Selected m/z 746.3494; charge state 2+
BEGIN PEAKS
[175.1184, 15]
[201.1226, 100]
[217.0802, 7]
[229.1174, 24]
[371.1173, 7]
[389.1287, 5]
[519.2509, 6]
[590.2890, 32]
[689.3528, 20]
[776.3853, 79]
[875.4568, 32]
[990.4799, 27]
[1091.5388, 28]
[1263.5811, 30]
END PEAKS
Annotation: 175.1184: y1+ +R; 519.2509: y4+ +NTE; 590.2890: y5+ +A; 689.3528: y6+ +V; 776.3853: y7+ +S; 875.4568: y8+ +V; 990.4799: y9+ +D; 1091.5388: y10+ +T; 1263.5811: y12+ +GD; 229.1174: b2+ +DI; 201.1226: a2+; 217.0802: int. DT; 389.1287: int. GDTD
Candidate: DIGDTDVSVANTER (99%)
Theoretical neutral mass: 1490.6849 Da
Bond coverage: 9 of 13
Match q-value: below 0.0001
Species: Chlamydomonas reinhardtii
Precursor neutral mass: 1490.684 Da
Order not shown by the fragments: D1-I2, G3-D4, N11-E13

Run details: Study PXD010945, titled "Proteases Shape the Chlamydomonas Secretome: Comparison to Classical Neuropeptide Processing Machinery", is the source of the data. The analysed material came from Chlamydomonas reinhardtii. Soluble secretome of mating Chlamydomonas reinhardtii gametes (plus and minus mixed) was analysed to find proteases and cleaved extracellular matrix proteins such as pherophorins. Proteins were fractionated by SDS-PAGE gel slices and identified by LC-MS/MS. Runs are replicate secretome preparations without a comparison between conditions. Conditions of this sample: material: soluble secretome of mating gametes; extract: SDS-PAGE gel slice, tryptic digest. The digesting enzyme was trypsin. Recorded on Orbitrap Fusion.